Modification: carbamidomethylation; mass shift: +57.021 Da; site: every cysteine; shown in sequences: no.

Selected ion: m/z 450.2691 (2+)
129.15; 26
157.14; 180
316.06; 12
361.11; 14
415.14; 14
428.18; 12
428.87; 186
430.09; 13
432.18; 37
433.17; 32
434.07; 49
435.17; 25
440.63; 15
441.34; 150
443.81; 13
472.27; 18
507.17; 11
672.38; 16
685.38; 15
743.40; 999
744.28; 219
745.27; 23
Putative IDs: no peptide assigned
Observed mass: 898.524 Da

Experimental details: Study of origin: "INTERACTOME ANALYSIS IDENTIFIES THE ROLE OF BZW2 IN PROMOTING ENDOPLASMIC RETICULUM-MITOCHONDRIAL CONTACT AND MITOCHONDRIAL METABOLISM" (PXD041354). Material from Homo sapiens was analysed. Anti-FLAG M2 pull-down from SILAC-labelled HEK293 lysates (heavy Lys8/Arg10), on-bead SDS elution, methanol/chloroform precipitation, trypsin digest, C18 desalting; nanoLC C18 reversed phase, Orbitrap Fusion positive mode, data-dependent CID ion-trap MS/MS. Recorded for this sample: strain: HEK293; material: cells; genotype: stable BZW2 expression; extract: anti-FLAG immunoprecipitation. The protein sample was treated with trypsin for digestion. Fragment spectra were generated by CID and measured on Orbitrap Fusion. Fragment m/z values are accurate only to about 0.5.